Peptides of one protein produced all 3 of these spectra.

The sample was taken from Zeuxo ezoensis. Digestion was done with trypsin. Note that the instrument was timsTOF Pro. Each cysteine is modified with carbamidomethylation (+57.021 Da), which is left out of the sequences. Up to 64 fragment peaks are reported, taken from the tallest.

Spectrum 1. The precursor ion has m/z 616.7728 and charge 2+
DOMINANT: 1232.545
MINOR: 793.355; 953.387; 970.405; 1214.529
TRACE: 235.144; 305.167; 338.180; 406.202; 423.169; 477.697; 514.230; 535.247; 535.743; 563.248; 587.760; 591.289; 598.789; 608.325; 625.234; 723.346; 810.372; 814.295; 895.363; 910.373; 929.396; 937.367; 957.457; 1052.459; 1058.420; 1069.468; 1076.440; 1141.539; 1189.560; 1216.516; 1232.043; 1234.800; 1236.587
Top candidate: YVCSDNRYR (99%)
Assignments: y2 338.180 | y4 608.325 | y5 723.346 | y6 810.372 | y7 970.405 | y8 1069.468 | y8++ 535.247 | b3 423.169 | b5 625.234 | b7 895.363 | b8 1058.420 | y4-NH3 591.289 | y6-NH3 793.355 | y7-NH3 953.387 | y8-NH3 1052.459 | a2 235.144

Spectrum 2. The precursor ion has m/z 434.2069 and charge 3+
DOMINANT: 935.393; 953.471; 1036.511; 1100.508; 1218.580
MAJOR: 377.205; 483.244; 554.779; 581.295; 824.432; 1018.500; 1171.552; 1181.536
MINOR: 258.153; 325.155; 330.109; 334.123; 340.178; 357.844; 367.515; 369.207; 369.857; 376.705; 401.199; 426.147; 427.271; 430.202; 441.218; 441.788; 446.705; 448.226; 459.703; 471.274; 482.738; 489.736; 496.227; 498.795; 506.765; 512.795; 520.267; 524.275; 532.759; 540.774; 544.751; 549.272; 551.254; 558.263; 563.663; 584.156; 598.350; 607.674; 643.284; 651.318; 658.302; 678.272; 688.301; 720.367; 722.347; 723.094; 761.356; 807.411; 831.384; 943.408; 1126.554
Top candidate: EAM(ox)ESRGFTTR (90%)
Assignments: y3 377.205 | y4 524.275 | y5 581.295 | y6++ 369.207 | y7 824.432 | y8 953.471 | y9 1100.508 | y10 1171.552 | y2-H2O 258.153 | y6-NH3 720.367 | y7-NH3 807.411 | y9-CH4SO 1036.511 | b3-H2O 330.109 | internal ESRG 430.202 | internal SRGF 448.226

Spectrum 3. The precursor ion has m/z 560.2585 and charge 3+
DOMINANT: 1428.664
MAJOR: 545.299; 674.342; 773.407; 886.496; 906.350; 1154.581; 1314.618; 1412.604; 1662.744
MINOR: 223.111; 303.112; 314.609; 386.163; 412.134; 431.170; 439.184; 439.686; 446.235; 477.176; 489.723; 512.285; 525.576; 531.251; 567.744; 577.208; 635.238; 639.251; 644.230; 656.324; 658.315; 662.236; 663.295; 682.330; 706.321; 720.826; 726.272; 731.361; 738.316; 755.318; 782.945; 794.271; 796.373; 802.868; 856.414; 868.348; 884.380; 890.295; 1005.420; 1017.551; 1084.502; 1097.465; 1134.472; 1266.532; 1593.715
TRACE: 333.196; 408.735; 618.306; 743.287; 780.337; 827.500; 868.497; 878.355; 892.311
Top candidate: SYNCHMLVEVNQGK (99%)
Assignments: y4 446.235 | y5 545.299 | y6 674.342 | y7 773.407 | y8 886.496 | y9 1017.551 | y10 1154.581 | y11 1314.618 | y12 1428.664 | y13++ 796.373 | b5 662.236 | b7 906.350 | b8 1005.420 | b9 1134.472 | b9++ 567.744 | b12++ 738.316 | y6-H2O 656.324 | y8-H2O 868.497 | y12-NH3++ 706.321 | b5-H2O 644.230 | a2 223.111 | a7 878.355 | internal NCH 412.134

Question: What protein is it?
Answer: Fibroin 2B (A0A8K1SRF9).

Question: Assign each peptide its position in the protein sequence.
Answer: SYNCHMLVEVNQGK (32-45), YVCSDNRYR (51-59), EAMESRGFTTR (278-288).

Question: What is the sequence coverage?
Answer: They account for 34 of the protein's 1339 residues (3%).